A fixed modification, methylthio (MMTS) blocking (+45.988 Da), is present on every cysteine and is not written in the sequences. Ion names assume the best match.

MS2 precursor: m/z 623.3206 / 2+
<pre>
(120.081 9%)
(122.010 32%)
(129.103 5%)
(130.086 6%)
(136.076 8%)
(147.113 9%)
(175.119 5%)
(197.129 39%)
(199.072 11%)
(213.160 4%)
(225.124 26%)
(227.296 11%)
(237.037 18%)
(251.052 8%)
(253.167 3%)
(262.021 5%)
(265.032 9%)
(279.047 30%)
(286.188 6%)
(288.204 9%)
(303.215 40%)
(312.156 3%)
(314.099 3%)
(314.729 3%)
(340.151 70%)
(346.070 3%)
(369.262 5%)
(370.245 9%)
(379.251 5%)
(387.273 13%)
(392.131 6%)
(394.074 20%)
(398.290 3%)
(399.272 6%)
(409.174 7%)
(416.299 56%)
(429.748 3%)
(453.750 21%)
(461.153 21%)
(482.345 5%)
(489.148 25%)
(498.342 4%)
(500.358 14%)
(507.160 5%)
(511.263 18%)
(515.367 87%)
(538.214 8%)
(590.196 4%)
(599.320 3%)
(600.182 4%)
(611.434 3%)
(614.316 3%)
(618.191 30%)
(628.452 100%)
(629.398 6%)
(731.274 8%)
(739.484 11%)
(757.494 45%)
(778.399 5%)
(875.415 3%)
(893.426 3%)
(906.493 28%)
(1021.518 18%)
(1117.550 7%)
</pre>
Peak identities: y1 147.113, y2 303.215, y3 416.299, y4 515.367, y5 628.452, y5^2 314.729, y6 757.494, y6^2 379.251, y7 906.493, y7^2 453.750, y8 1021.518, y8^2 511.263, b2 225.124, b3 340.151, b4 489.148, b5 618.191, b6 731.274, y1-18 129.103, y1-17 130.086, y2-17 286.188, y3-18 398.290, y3-17 399.272, y4-17 498.342, y6-18 739.484, y6-18^2 370.245, b5-18 600.182, a2 197.129, a3 312.156, a4 461.153, a5 590.196, precursor-18^2 614.316, internal LV 213.160, internal DC-28 237.037, internal CE-28 251.052, internal DC 265.032, internal CE 279.047, internal VIR 369.262, internal CEL 392.131, internal DCE 394.074, internal LVIR 482.345, internal LDCE 507.160
Match: (pyro)-QLDCELVIRK
Probability correct: 50%
Could also be: (pyro)-QLDCEIVIRK (prob. 50%)
Measured neutral mass: 1244.627 Da

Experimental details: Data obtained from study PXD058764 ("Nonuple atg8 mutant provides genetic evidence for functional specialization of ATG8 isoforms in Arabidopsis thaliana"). Sample: Arabidopsis thaliana. The sample: strain: Col-0; material: seedlings, 7-day-old; extract: streptavidin pull-down of biotinylated proteins, on-bead trypsin digest. Enzyme: trypsin. Fragmentation: HCD; instrument: Orbitrap Exploris 480.